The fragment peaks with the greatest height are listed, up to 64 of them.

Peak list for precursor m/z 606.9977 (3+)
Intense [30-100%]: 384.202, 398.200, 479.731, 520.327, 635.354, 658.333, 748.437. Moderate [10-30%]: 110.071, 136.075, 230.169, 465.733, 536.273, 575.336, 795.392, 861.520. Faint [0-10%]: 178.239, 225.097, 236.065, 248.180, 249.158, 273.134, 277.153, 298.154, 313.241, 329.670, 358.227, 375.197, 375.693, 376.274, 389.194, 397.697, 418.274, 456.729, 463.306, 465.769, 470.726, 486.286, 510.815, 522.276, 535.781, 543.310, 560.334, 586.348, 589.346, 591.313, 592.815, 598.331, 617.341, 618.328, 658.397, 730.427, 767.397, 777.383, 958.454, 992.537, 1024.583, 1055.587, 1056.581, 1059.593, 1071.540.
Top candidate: [TMT6plex]-QQGDHYILN[Deamidated]GSK[TMT6plex]
Probability correct: 99%
Molecular formula: C74[13C]8H129N19[15N]2O25; Calculated mass: 1817.9678 Da; Error: +1.9 ppm; Share of listed intensity explained: 76%; Cleavages seen: 11 of 11; Protein match: Acyl-CoA dehydrogenase family member 8 (ACAD8, A0ABI7XAX1); Protein positions: 178-189; Organism: Felis catus; Neutral mass: 1817.971 Da
Labelled peaks: 376.27 is y1 | 463.31 is y2 | 520.33 is y3 | 635.35 is y4 | 748.44 is y5 | 861.52 is y6 | 1024.58 is y7 | 358.23 is b1 | 486.29 is b2 | 543.31 is b3 | 658.33 is b4 | 795.39 is b5 | 398.20 is b5^2 | 958.45 is b6 | 479.73 is b6^2 | 1071.54 is b7 | 536.27 is b7^2 | 592.82 is b8^2 | 617.34 is y4-18 | 618.33 is y4-17 | 730.43 is y5-18 | 777.38 is b5-18 | 389.19 is b5-18^2 | 470.73 is b6-18^2 | 767.40 is a5 | 249.16 is YI-28 internal | 277.15 is YI internal | 110.07 is immonium H | 136.08 is immonium Y | 230.17 is tag ion

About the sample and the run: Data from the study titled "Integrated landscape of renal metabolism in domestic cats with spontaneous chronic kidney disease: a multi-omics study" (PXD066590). Organism(s): Felis catus. Conditions of this sample: material: kidney cortex. The proteins underwent trypsin digestion. The mass spectrometer used for acquisition was Orbitrap Fusion Lumos.